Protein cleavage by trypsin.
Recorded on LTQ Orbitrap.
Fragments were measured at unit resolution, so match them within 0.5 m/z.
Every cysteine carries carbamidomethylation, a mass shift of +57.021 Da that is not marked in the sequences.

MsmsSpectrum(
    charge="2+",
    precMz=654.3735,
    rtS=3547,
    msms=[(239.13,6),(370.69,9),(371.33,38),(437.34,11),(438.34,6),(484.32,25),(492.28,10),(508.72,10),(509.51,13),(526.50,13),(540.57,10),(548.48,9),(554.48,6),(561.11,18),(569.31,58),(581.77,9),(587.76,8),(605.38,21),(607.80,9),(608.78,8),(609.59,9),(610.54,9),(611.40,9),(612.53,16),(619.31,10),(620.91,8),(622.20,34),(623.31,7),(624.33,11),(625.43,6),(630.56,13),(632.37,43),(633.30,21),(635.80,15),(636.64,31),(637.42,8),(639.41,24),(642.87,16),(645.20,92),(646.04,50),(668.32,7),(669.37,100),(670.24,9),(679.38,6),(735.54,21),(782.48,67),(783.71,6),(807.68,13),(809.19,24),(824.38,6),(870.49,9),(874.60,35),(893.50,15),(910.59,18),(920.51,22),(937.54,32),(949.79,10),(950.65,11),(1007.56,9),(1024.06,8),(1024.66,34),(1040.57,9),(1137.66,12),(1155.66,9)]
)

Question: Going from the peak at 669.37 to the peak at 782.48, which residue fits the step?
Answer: The spacing of 113.11 matches leucine or isoleucine (L/I), whose residue mass is 113.08.

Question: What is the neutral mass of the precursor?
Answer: Using (m/z − 1.00728) × 2, the mass is 1306.732 Da.

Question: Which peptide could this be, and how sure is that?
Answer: VALNQIGQISMK[+6.0201] - 99%

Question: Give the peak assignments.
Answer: 669.37 (y6), 645.20 (prec-H2O++), 782.48 (y7), 569.31 (y10++), 371.33 (y3), 1024.66 (y9 or b10), 937.54 (b9), 484.32 (y4), 639.41 (b6), 920.51 (b9-NH3), 910.59 (y8), 612.53 (y5), 893.50 (y8-NH3), 1137.66 (y10), 670.24 (y6 M+1), 1155.66 (b11), 1007.56 (b10-NH3 or y9-NH3), 824.38 (b8), 679.38 (b7-NH3)

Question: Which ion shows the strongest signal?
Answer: Assignment for m/z 669.37: y6, i.e. the last 6 residues (GQISMK), charge 1+.

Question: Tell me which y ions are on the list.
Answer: y3, y4, y5, y6, y7, y8 and y10.

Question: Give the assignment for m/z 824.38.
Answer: m/z: 824.38 | Ion: b8 | Description: the first 8 residues (VALNQIGQ), charge 1+